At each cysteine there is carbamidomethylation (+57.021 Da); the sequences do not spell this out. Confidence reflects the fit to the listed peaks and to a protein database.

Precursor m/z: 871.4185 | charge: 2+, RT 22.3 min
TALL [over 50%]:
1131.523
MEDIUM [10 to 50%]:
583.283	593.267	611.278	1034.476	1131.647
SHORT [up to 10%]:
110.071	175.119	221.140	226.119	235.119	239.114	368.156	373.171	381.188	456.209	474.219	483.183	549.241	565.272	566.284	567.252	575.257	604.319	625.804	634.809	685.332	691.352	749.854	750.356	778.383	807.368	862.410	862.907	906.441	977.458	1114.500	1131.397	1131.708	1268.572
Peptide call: KDETHPGAQSSPANFR, confident, 99%
Modified residues: none
Formula: C73H112N24O26
Theoretical neutral mass: 1740.8180 Da
Error: +2.6 ppm
Explained intensity: 47%
Protein match: Pyrin and HIN domain-containing protein 1 (PYHIN1, Q6K0P9)
Residues: 454-469
Organism: Homo sapiens
Order not shown by the fragments: P6-A8, P12-F15
Labelled peaks:
* 175.119 = y1
* 604.319 = y5
* 691.352 = y6
* 778.383 = y7
* 906.441 = y8
* 566.284 = y11^2+
* 634.809 = y12^2+
* 685.332 = y13^2+
* 749.854 = y14^2+
* 807.368 = y15^2+
* 373.171 = b3
* 474.219 = b4
* 611.278 = b5
* 625.804 = y12-H2O^2+
* 226.119 = b2-H2O
* 456.209 = b4-H2O
* 593.267 = b5-H2O
* 583.283 = a5
* 862.410 = prec-H2O^2+
* 862.907 = prec-NH3^2+
* 368.156 = internal ETH
* 483.183 = internal DETH
* 110.071 = H immonium
* 750.356 = y14^2+ iso1

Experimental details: The sample was prepared from Homo sapiens. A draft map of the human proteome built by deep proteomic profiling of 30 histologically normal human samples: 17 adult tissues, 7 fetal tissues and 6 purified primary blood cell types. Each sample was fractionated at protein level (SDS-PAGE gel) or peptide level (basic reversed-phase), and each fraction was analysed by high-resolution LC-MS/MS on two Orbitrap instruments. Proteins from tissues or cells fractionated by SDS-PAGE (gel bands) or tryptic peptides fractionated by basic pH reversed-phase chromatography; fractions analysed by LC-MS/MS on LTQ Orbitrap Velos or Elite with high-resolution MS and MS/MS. Experimental condition: clinical group: histologically normal; time: adult; material: CD8+ T cells; extract: basic reversed-phase peptide fractionation; method: basic reversed-phase fractionation, LTQ Orbitrap Elite; fraction: 19. The enzyme used for digestion was trypsin. Frag. method: HCD.